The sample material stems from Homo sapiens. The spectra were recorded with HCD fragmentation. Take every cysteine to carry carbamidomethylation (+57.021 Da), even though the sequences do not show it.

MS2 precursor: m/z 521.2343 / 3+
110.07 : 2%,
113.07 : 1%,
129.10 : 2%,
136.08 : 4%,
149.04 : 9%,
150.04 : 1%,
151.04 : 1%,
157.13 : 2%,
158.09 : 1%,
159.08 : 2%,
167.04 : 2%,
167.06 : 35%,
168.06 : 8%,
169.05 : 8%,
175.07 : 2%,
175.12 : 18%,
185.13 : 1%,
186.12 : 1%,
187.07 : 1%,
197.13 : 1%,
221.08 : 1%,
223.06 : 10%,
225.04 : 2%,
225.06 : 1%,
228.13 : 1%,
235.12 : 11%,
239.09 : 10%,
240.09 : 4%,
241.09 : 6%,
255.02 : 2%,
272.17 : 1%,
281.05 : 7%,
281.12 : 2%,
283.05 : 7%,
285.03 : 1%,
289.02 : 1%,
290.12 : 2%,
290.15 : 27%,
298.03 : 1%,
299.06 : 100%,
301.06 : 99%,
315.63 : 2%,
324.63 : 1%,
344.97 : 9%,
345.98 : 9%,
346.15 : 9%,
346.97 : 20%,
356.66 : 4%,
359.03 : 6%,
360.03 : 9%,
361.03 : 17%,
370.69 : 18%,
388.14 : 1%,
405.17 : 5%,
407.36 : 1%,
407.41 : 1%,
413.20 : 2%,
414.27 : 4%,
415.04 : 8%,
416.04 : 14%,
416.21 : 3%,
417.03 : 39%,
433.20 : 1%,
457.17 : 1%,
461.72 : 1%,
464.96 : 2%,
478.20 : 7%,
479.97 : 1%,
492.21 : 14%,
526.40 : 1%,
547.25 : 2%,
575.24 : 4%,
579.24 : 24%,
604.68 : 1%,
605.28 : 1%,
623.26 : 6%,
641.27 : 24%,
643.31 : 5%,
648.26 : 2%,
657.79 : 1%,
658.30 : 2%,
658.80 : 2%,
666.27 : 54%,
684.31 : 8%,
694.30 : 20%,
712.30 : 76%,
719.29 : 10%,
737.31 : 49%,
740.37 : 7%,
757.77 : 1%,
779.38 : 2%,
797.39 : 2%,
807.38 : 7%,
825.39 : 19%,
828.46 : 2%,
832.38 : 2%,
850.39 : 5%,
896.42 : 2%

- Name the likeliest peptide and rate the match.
  HPEGGYAIASSSDDR 99%

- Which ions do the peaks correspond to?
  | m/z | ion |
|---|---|
| 110.07 | immonium H |
| 136.08 | immonium Y |
| 157.13 | internal AI-CO |
| 158.09 | y(1)-NH3 |
| 159.08 | internal AS |
| 175.07 | internal SS |
| 175.12 | y(1) |
| 185.13 | internal AI |
| 187.07 | internal EG |
| 235.12 | b(2) |
| 281.12 | y(5)-H2O 2+ |
| 290.15 | y(2) |
| 324.63 | y(6)-H2O 2+ |
| 346.15 | b(3)-H2O |
| 356.66 | b(7) 2+ |
| 388.14 | y(3)-NH3 |
| 405.17 | y(3) |
| 413.20 | b(8) 2+ |
| 478.20 | b(5) |
| 492.21 | y(4) |
| 575.24 | internal PEGGYA |
| 579.24 | y(5) |
| 623.26 | b(6)-H2O |
| 641.27 | b(6) |
| 648.26 | y(6)-H2O |
| 666.27 | y(6) |
| 684.31 | a(7) |
| 694.30 | b(14) 2+ |
| 712.30 | b(7) |
| 719.29 | y(7)-H2O |
| 737.31 | y(7) |
| 797.39 | a(8) |
| 807.38 | b(8)-H2O |
| 825.39 | b(8) |
| 832.38 | y(8)-H2O |
| 850.39 | y(8) |
| 896.42 | b(9) |

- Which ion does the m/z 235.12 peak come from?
  The ion at m/z 235.12 is b(2), corresponding to the first 2 residues (HP), charge 1+.